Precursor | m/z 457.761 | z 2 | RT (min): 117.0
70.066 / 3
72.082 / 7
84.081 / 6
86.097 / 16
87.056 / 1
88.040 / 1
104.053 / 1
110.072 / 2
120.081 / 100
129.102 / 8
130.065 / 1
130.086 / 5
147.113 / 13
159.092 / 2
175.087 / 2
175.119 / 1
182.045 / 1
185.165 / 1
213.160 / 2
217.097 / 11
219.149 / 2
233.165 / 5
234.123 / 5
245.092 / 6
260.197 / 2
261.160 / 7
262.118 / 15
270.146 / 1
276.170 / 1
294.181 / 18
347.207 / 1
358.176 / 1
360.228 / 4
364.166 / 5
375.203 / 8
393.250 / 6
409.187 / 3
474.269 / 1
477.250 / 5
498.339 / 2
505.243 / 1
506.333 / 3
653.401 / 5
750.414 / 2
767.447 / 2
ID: FNFLVFK
Est. probability: 99%
Mods: none
Elemental formula: C48H67N9O9
Theoretical neutral mass: 913.5062 Da
Bonds covered: 6 of 6
From protein: UDP-glucuronosyltransferase (A0A8C4IFW2)
Location: 71-77
Measured neutral mass: 913.507 Da
Residues whose order the peaks leave open: none
Matched peaks: imm(V) = 72.082; imm(K-NH3) = 84.081; imm(L/I) = 86.097; imm(N) = 87.056; imm(F) = 120.081; y1-H2O = 129.102; y1-NH3 = 130.086; y1 = 147.113; int. LV-CO = 185.165; int. LV = 213.160; int. FL-CO = 233.165; a2 = 234.123; b2-NH3 = 245.092; int. FL = 261.160; b2 = 262.118; y2-H2O = 276.170; y2 = 294.181; int. FLV = 360.228; int. NFL = 375.203; y3 = 393.250; b3 = 409.187; int. NFLV = 474.269; b4-NH3 = 505.243; y4 = 506.333; y5 = 653.401; y6-NH3 = 750.414; y6 = 767.447

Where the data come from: The sample was taken from Dicentrarchus labrax. Experimental condition: material: liver; time: 85 days of feeding. Enzyme used for proteolysis: trypsin. The mass spectrometer used for acquisition was Q Exactive.